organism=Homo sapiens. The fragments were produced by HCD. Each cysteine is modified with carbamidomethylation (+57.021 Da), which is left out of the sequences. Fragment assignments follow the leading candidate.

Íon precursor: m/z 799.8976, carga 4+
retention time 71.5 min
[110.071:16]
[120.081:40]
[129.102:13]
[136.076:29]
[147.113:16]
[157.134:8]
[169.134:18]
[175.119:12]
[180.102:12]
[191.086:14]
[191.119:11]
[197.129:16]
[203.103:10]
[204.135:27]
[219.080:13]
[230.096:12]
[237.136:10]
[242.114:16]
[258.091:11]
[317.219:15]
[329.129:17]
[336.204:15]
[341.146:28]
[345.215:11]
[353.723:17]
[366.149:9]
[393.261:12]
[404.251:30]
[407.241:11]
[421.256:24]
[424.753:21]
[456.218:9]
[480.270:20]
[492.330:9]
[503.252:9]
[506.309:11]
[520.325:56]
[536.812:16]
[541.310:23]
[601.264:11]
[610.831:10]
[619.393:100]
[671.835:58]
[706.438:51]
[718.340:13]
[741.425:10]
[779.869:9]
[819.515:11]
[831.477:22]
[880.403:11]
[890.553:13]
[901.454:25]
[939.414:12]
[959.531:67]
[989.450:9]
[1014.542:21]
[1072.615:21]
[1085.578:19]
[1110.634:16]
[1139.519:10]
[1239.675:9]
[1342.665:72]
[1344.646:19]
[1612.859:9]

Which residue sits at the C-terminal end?
K, lysine.

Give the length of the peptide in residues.
It contains 30 residues.

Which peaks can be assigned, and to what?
[(619.393, "b6"), (1342.665, "y12"), (959.531, "b9"), (671.835, "y12^2"), (520.325, "b5"), (120.081, "imm(F)"), (404.251, "y4"), (341.146, "int(PDQ)"), (204.135, "y2"), (901.454, "y8"), (421.256, "b4"), (541.310, "y5"), (831.477, "b8"), (1072.615, "b10"), (1014.542, "y9"), (480.270, "b9^2"), (1085.578, "y10"), (169.134, "int(VP-28)"), (329.129, "int(PCA)"), (147.113, "y1"), (197.129, "int(VP)"), (536.812, "b10^2"), (110.071, "imm(H)"), (317.219, "y3"), (336.204, "int(VHV)"), (191.086, "int(M[+15.9949]A-28)"), (219.080, "int(M[+15.9949]A)"), (129.102, "y1-18"), (393.261, "a4"), (230.096, "int(PC-28)"), (407.241, "int(AVHV)"), (258.091, "int(PC)"), (601.264, "int(PDQLM[+15.9949])"), (880.403, "y17^2"), (741.425, "y7"), (237.136, "int(VH)"), (492.330, "a5"), (366.149, "int(M[+15.9949]AF)"), (779.869, "y14^2"), (157.134, "a2")]

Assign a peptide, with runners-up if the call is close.
IAVHVVPDQLM[+15.9949]AFGGSSEPCALCSLHSIGK [secure]

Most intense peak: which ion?
At m/z 619.393 the ion is b6, which denotes the first 6 residues (IAVHVV), charge 1+.